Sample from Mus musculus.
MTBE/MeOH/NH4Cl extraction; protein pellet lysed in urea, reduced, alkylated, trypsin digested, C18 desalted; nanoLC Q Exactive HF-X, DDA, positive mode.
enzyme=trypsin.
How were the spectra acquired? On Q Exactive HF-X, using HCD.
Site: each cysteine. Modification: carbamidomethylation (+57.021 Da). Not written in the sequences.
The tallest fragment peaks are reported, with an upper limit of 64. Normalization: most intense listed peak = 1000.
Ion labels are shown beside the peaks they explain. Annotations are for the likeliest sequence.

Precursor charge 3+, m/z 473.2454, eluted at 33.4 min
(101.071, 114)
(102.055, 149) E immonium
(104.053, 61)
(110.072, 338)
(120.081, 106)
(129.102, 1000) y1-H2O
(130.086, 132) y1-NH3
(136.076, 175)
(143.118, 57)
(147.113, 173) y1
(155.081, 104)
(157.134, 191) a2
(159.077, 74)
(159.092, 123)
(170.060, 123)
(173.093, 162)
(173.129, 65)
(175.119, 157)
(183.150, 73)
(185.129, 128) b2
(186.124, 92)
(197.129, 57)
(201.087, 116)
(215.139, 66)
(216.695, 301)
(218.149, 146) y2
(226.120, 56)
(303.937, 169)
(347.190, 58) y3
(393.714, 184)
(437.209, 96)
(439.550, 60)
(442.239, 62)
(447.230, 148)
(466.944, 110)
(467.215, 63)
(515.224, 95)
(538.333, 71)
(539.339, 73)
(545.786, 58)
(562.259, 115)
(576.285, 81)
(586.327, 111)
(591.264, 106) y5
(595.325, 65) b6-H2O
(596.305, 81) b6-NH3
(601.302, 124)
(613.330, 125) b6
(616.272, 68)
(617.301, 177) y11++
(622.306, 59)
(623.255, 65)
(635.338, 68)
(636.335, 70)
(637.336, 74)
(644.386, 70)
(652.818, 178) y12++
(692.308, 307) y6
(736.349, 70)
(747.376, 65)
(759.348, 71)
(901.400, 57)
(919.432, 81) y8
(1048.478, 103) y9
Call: LAGKENITEDEAK [0.99]
Modifications: none | Elemental formula: C59H100N16O24 | Theoretical neutral mass: 1416.7096 Da | Protein's organism: Mus musculus | Neutral mass: 1416.714 Da | Residues whose order the peaks leave open: G3-K4, E9-D10